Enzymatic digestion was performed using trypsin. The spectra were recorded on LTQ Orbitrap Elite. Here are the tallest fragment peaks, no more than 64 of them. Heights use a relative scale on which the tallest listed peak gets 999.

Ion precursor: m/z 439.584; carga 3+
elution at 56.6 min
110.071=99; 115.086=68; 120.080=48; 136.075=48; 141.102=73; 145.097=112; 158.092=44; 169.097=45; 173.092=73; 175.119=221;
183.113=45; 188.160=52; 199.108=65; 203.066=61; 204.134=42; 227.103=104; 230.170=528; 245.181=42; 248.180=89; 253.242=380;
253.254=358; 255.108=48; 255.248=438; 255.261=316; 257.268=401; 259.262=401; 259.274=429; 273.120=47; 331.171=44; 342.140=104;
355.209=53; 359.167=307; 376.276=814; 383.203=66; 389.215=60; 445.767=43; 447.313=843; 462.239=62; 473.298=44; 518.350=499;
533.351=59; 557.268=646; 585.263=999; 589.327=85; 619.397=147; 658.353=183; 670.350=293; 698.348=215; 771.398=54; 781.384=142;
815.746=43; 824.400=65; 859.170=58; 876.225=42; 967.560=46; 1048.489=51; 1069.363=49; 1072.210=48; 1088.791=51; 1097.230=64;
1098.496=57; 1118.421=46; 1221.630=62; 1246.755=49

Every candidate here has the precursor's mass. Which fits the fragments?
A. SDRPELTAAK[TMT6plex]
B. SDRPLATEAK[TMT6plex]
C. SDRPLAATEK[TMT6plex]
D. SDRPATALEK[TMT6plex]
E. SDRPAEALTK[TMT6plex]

Best fit: A
b and y ions matched in the spectrum: 8 for A, 4 for B, 3 for C, 3 for D and 3 for E.

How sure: 99%
Matched peaks: b2 203.066, whole tag 230.170, a3 331.171, b3-NH3 342.140, b3 359.167, y1 376.276, RPE internal 383.203, y2 447.313, y3 518.350, a5 557.268, b5 585.263, y4 619.397, a6 670.350, b6 698.348, b7-H2O 781.384